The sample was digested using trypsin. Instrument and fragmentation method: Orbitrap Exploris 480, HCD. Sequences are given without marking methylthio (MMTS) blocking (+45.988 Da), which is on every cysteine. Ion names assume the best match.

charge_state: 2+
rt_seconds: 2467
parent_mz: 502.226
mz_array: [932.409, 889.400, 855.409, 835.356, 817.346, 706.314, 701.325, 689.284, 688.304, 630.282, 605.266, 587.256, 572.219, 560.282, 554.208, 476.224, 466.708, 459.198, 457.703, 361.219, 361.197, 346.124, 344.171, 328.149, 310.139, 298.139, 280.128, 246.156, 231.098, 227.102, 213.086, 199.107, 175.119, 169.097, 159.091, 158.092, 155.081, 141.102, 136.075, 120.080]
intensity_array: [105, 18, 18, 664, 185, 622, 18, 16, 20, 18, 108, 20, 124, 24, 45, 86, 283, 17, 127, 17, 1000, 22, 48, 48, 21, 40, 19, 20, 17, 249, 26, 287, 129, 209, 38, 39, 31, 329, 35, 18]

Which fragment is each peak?
ion	m/z
a2	141.102
y1-NH3	158.092
immonium W	159.091
b2	169.097
y1	175.119
int PE-CO	199.107
int ET-H2O	213.086
int PE	227.102
int ET	231.098
b3-H2O	280.128
b3	298.139
int PET-H2O	310.139
int PET	328.149
y2-NH3	344.171
int TED	346.124
y2	361.197
y7-H2O++	457.703
y3-NH3	459.198
y7++	466.708
y3	476.224
int PETED	572.219
y4-H2O	587.256
y4	605.266
y5-H2O	688.304
y5-NH3	689.284
y5	706.314
y6-H2O	817.346
y6	835.356
y7	932.409

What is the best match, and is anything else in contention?
APETEDWR
Probability correct: 0.99

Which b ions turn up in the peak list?
b2 and b3.

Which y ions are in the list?
y1, y2, y3, y4, y5, y6 and y7.

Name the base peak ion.
m/z 361.197 is assigned as y2, that is, the last 2 residues (WR), charge 1+.

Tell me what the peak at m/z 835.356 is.
m/z 835.356: y6, the last 6 residues (ETEDWR), charge 1+.